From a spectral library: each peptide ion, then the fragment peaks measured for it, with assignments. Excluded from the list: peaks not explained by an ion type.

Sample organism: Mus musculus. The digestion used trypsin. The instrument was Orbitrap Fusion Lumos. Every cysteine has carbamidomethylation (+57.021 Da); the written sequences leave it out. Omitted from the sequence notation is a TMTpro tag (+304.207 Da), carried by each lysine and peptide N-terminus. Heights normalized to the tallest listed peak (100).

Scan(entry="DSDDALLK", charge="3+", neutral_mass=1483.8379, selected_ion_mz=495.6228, data={305.216: (12, "tag ion"), 420.245: (14, "b1"), 451.322: (71, "y1"), 507.272: (5, "b2"), 564.406: (45, "y2"), 622.303: (19, "b3"), 737.330: (100, "b4"), 780.377: (8, "a5"), 808.367: (56, "b5"), 921.452: (9, "b6")})
How sure: very strong, 99%

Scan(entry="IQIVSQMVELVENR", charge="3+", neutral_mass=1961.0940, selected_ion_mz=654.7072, data={101.072: (18, "imm Q"), 104.053: (20, "imm M"), 158.093: (6, "y1-NH3"), 175.120: (25, "y1"), 216.100: (20, "internal-SQ"), 229.120: (6, "internal-VE"), 272.138: (11, "y2-NH3"), 289.163: (22, "y2"), 390.308: (7, "a1"), 418.209: (17, "y3"), 418.298: (40, "b1"), 517.275: (13, "y4"), 518.367: (10, "a2"), 546.358: (100, "b2"), 630.366: (28, "y5"), 631.457: (10, "a3"), 659.444: (96, "b3"), 758.508: (25, "b4"), 759.390: (28, "y6"), 858.476: (30, "y7"), 973.600: (8, "b6"), 989.506: (11, "y8"), 1204.619: (14, "y10")})
How sure: very strong, 99%

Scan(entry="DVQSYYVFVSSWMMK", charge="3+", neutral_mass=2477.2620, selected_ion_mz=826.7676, data={101.072: (16, "imm Q"), 104.054: (8, "imm M"), 120.081: (62, "imm F"), 136.076: (39, "imm Y"), 305.216: (20, "tag ion"), 451.323: (100, "y1"), 582.364: (14, "y2"), 647.371: (9, "b3"), 713.410: (14, "y3"), 716.396: (11, "b4-H2O"), 734.406: (8, "b4"), 897.466: (19, "b5"), 1060.547: (11, "b6")})
How sure: very strong, 99%

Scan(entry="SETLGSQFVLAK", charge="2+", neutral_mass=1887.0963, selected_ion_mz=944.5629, data={120.082: (11, "imm F"), 305.216: (79, "tag ion"), 392.248: (20, "b1"), 451.322: (100, "y1"), 493.296: (12, "a2"), 521.290: (24, "b2"), 522.358: (58, "y2"), 594.343: (10, "a3"), 622.341: (52, "b3"), 635.445: (66, "y3"), 717.422: (9, "b4-H2O"), 734.522: (17, "y4"), 735.419: (54, "b4"), 792.448: (33, "b5"), 879.489: (26, "b6"), 881.586: (26, "y5"), 979.540: (18, "a7"), 989.531: (15, "b7-H2O"), 1007.537: (63, "b7"), 1126.613: (25, "a8"), 1136.612: (10, "b8-H2O"), 1154.608: (57, "b8"), 1253.680: (46, "b9"), 1366.768: (17, "b10"), 1437.809: (13, "b11")})
How sure: very strong, 99%

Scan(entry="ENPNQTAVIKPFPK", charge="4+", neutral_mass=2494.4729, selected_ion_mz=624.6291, data={101.072: (8, "imm Q"), 120.081: (10, "imm F"), 274.691: (8, "y2++"), 305.216: (50, "tag ion"), 434.258: (26, "b1"), 451.321: (12, "y1"), 520.308: (9, "a2"), 548.302: (100, "b2"), 548.379: (68, "y2"), 612.905: (15, "y5++"), 645.467: (13, "internal-VIK"), 669.445: (11, "y6++"), 695.448: (8, "y3"), 716.503: (10, "internal-AVIK"), 759.399: (26, "b4"), 792.497: (49, "y4")})
How sure: very strong, 99%

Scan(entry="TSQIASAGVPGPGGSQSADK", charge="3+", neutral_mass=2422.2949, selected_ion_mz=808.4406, data={155.082: (38, "internal-PG"), 212.104: (27, "internal-GPG"), 305.217: (42, "tag ion"), 406.264: (28, "b1"), 451.319: (45, "y1"), 566.348: (33, "y2"), 575.812: (37, "y9++"), 621.358: (100, "b3"), 637.396: (35, "y3"), 652.843: (67, "y11++"), 724.419: (28, "y4"), 734.442: (47, "b4"), 805.474: (55, "b5"), 892.507: (30, "b6"), 1020.564: (60, "b8")})
How sure: very strong, 99%